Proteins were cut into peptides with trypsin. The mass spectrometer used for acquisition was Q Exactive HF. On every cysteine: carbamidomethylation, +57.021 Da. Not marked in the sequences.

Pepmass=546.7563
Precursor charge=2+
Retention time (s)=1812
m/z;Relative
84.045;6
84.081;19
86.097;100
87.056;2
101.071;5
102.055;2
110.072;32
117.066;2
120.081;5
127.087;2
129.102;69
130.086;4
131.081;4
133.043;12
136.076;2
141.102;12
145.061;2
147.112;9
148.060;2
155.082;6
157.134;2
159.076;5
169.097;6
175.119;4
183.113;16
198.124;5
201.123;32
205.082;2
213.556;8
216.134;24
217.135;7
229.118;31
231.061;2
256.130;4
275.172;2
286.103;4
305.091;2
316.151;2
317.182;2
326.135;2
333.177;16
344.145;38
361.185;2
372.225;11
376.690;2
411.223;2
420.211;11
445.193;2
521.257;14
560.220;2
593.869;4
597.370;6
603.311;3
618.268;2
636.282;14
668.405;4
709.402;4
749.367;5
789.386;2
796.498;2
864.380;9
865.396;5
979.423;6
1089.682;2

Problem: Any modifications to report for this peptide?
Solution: No, there is none to report.

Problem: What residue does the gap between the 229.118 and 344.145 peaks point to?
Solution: The interval measures 115.027 and matches aspartate (D), residue mass 115.027.

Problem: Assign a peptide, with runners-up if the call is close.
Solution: LDDLDTSKGE
Probability correct: 99%

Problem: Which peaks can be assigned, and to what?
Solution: 148.060: y(1); 205.082: y(2); 333.177: y(3); 420.211: y(4); 521.257: y(5); 636.282: y(6); 749.367: y(7); 979.423: y(9); 229.118: b(2); 344.145: b(3); 618.268: y(6)-H2O; 326.135: b(3)-H2O; 201.123: a(2); 316.151: a(3); 198.124: int SK-H2O; 216.134: int SK; 231.061: int DD; 317.182: int TSK; 445.193: int DLDT; 84.045: immonium E-H2O; 84.081: immonium K-NH3; 86.097: immonium L/I; 102.055: immonium E